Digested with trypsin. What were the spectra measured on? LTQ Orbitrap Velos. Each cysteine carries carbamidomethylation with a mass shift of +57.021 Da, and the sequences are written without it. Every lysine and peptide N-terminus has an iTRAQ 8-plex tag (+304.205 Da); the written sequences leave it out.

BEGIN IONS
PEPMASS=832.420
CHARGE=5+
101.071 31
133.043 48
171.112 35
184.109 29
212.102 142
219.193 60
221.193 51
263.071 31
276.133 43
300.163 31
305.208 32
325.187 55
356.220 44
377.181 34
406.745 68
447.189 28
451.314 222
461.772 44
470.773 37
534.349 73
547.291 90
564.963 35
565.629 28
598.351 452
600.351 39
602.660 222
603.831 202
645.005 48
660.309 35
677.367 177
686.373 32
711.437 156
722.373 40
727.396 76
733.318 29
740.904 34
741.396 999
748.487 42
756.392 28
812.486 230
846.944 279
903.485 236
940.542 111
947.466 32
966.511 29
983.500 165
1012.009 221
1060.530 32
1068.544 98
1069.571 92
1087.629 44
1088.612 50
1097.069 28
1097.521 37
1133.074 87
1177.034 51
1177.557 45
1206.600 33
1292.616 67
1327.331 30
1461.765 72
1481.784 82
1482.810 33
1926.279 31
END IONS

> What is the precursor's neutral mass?
The value is 4157.064 Da, the product of (m/z − 1.00728) and 5.

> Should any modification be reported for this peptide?
Yes. Mods: oxidation on M17 and oxidation on M29.

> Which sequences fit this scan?
FRCPEVLFQPNLCGLEM(ox)DGIADSTFQTIM(ox)K (firm)

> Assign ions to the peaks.
451.31 [y1] | 598.35 [y2] | 711.44 [y3] | 356.22 [y3(2+)] | 812.49 [y4] | 406.75 [y4(2+)] | 940.54 [y5] | 470.77 [y5(2+)] | 1461.77 [y10] | 947.47 [y14(2+)] | 547.29 [b6(2+)] | 603.83 [b7(2+)] | 677.37 [b8(2+)] | 1481.78 [b9] | 741.40 [b9(2+)] | 846.94 [b11(2+)] | 903.49 [b12(2+)] | 983.50 [b13(2+)] | 1012.01 [b14(2+)] | 1068.54 [b15(2+)] | 1133.07 [b16(2+)] | 1206.60 [b17(2+)] | 1292.62 [b19(2+)] | 748.49 [y4-CH4SO] | 461.77 [y5-H2O(2+)] | 722.37 [y10-H2O(2+)] | 171.11 [int. GL] | 184.11 [int. PN-CO] | 212.10 [int. PN] | 263.07 [int. M(ox)D] | 276.13 [int. FQ] | 325.19 [int. PNL] | 377.18 [int. TFQ] | 447.19 [int. GLEM(ox)] | 101.07 [Q immonium] | 133.04 [C(cam) immonium]

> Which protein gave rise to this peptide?
Actin (A5JP15), residues 257 to 286; the same sequence is also encoded elsewhere (other genes: 2).